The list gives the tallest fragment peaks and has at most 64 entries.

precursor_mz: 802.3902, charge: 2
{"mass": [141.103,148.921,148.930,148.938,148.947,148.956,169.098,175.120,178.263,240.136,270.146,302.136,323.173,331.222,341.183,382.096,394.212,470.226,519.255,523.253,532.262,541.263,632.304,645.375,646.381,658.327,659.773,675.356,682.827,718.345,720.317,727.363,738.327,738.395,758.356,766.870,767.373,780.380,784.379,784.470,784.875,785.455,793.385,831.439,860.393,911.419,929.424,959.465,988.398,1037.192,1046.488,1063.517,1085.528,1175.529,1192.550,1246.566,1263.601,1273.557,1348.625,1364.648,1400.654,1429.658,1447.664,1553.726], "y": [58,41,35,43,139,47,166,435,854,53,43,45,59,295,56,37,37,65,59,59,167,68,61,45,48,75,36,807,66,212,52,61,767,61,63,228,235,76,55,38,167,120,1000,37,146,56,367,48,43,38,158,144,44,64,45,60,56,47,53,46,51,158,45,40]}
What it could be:
* APATAESVSDSQERR - very high
PTMs: none | Chemical formula: C63H106N22O27 | Calculated mass: 1602.7598 Da | Error: +3.8 ppm | Backbone bonds with an ion: 10 of 14 | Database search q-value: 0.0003 | Species: Rhizobium etli
Interpreted peaks: a2+ 141.103, b2+ 169.098, y1+ 175.120, b3+ 240.136, internal PAT 270.146, internal TAE 302.136, b4-H2O+ 323.173, y2+ 331.222, b4+ 341.183, b5-H2O+ 394.212, internal PATAE 470.226, b6-H2O+ 523.253, y9++ 532.262, b6+ 541.263, y11++ 632.304, y5-NH3+ 658.327, y5+ 675.356, y12++ 682.827, y13++ 718.345, b8+ 727.363, y14-NH3++ 758.356, y14++ 766.870, y14++ M+1 767.373, parent-H2O++ 793.385, y7-NH3+ 860.393, b10-H2O+ 911.419, b10+ 929.424, y8-NH3+ 959.465, y9-NH3+ 1046.488, y9+ 1063.517, y10-NH3+ 1175.529, y10+ 1192.550, y11-NH3+ 1246.566, y11+ 1263.601, b13+ 1273.557, y12+ 1364.648, b14+ 1429.658

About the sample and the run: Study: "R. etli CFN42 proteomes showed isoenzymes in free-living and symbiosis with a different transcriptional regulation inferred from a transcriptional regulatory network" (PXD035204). The sample material stems from Rhizobium etli CFN 42. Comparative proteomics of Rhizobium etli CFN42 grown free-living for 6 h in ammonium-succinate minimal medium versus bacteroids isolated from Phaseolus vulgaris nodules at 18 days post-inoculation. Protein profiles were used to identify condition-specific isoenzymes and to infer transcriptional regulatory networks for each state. Sample details: strain: CFN42; material: bacteroids from root nodules; setting: symbiosis with Phaseolus vulgaris; time: 18 days post-inoculation. The peptides result from digestion with trypsin. The fragmentation method was HCD, and the measurements were made on LTQ.